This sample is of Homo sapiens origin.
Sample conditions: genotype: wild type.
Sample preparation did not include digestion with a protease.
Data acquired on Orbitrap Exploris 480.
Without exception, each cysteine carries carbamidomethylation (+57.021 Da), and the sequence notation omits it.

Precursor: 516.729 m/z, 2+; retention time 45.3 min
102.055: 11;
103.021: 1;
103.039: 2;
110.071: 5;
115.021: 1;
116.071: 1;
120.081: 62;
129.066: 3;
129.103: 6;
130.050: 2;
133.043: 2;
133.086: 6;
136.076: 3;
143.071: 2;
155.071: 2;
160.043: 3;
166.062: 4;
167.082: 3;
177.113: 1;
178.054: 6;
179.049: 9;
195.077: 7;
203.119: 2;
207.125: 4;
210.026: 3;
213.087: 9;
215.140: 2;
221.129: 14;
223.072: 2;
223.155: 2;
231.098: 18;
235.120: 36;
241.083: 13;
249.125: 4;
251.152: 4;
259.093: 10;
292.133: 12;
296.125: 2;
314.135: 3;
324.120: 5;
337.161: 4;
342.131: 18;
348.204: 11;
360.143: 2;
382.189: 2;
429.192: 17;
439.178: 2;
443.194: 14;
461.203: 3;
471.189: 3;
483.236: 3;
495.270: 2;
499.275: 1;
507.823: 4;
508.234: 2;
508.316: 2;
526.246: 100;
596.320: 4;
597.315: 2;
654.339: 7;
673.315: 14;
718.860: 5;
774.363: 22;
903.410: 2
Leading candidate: EETFPHIC
Estimated probability: 99%
Close rivals: none
Modified residues: only the fixed ones
Protein match: Mucin-6 (MUC6, Q6W4X9)
Protein's organism: Homo sapiens
Order taken from the database: none
Annotation:
179.05 y1+
292.13 y2+
429.19 y3+
526.25 y4+
673.32 y5+
337.16 y5++
774.36 y6+
903.41 y7+
259.09 b2+
360.14 b3+
508.23 y4-H2O+
241.08 b2-H2O+
342.13 b3-H2O+
102.06 a1+
231.10 a2+
207.13 internal PH-CO
221.13 internal TF-CO
223.16 internal HI-CO
235.12 internal PH
249.13 internal TF
251.15 internal HI
348.20 internal PHI
382.19 internal FPH
483.24 internal TFPH
495.27 internal FPHI
110.07 imm. H
120.08 imm. F
133.04 imm. C(cam)